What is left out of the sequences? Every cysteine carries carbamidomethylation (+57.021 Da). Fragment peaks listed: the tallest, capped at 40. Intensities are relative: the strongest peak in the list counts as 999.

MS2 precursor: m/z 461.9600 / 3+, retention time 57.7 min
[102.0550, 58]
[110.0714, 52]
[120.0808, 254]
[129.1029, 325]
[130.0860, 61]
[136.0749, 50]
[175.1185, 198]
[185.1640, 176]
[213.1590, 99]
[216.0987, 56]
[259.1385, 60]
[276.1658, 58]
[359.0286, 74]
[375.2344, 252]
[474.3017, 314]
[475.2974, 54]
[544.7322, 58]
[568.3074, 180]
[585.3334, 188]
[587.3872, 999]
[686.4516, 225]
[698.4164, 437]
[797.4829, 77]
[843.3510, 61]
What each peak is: 175.12 (y1 +R), 276.17 (y2 +T), 375.23 (y3 +V), 474.30 (y4 +V), 587.39 (y5 +L), 686.45 (y6 +V), 585.33 (b5), 698.42 (b6 +L), 797.48 (b7 +V), 259.14 (y2-17), 568.31 (b5-17), 185.16 (internal-LV-28), 213.16 (internal-LV), 216.10 (internal-TN)
Proposed sequence: KQLTNLVLVVTR [confident, 99%]
Mods: none
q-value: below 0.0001
Protein match: Xaa-Pro dipeptidase (SMU_497c, Q8DVJ1)
Protein positions: 87-98
Order not shown by the fragments: K1-N5

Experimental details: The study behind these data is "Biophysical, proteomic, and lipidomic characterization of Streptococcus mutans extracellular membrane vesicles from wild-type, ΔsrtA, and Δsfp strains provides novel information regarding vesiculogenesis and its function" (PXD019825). The sample originates from Streptococcus mutans serotype C. The sample: material: cytoplasmic membrane; medium: Terleckyj defined medium; genotype: srtA deletion. Digestion protease: trypsin. Data were collected on Q Exactive HF.